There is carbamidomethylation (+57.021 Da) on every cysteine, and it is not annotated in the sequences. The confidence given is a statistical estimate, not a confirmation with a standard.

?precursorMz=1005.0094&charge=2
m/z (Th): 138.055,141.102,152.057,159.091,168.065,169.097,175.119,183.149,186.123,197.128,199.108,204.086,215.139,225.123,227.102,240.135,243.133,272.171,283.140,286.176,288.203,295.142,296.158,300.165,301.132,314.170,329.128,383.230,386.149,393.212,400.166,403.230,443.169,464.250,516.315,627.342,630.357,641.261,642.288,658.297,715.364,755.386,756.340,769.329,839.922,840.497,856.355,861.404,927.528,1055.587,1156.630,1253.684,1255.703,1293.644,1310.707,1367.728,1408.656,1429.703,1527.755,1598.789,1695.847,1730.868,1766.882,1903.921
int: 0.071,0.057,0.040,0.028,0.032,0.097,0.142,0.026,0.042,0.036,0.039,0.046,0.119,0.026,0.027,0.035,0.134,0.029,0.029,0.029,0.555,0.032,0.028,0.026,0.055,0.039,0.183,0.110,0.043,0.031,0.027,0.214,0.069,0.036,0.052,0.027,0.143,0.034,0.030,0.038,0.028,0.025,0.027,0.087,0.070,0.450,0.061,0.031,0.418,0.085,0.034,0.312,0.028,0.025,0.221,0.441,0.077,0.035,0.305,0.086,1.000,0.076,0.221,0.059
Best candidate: ELAPACGGPTQSPINIDLR 99%
Mass error: -0.3 ppm
Share of listed intensity explained: 83%
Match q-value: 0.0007
Precursor neutral mass: 2008.004 Da
Ions assigned: 141.10 -> int AP-CO; 169.10 -> int AP; 175.12 -> y1; 199.11 -> int PT; 215.14 -> a2; 225.12 -> b2-H2O; 240.14 -> int APA; 243.13 -> b2; 286.18 -> a3; 288.20 -> y2; 296.16 -> b3-H2O; 314.17 -> b3; 329.13 -> int PAC; 386.15 -> int PACG; 393.21 -> b4-H2O; 400.17 -> int APAC; 403.23 -> y3; 443.17 -> int PACGG; 464.25 -> b5-H2O; 516.32 -> y4; 627.34 -> y11++; 630.36 -> y5; 642.29 -> b6; 756.34 -> b8; 839.92 -> y16-NH3++; 840.50 -> y7; 927.53 -> y8; 1055.59 -> y9; 1156.63 -> y10; 1253.68 -> y11; 1310.71 -> y12; 1367.73 -> y13; 1527.76 -> y14; 1598.79 -> y15; 1695.85 -> y16; 1766.88 -> y17

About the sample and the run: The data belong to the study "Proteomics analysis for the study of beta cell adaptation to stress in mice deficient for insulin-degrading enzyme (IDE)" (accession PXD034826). The sample derives from Mus musculus. Recorded for this sample: strain: NOD; material: pancreatic islets. The digesting enzyme was trypsin. The spectra were recorded on timsTOF. Fragment peaks have been charge-reduced to 1+ wherever their charge could be determined.